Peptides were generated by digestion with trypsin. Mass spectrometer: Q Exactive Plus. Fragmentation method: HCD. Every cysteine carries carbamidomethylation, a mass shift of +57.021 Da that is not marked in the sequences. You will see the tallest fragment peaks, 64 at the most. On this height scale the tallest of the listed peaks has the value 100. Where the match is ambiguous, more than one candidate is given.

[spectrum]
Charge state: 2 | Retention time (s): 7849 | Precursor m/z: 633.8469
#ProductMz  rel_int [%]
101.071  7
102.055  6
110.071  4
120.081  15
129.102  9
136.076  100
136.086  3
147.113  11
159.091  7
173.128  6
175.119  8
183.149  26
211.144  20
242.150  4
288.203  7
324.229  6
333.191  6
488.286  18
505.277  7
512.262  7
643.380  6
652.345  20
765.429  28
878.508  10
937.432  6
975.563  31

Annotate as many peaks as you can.
147.113 y1+; 333.191 y2+; 505.277 y4+; 652.345 y5+; 765.429 y6+; 878.508 y7+; 975.563 y8+; 488.286 y8++; 129.102 y1-H2O+; 101.071 a2+; 183.149 internal PI-CO; 211.144 internal PI; 324.229 internal PII; 643.380 internal PIIFTA; 120.081 imm F; 136.076 imm Y; 159.091 imm W

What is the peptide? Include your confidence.
  GAYPIIFTAWK (confidence 99%)

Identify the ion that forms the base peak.
Peak at m/z 136.076, assigned imm Y: the immonium ion of tyrosine.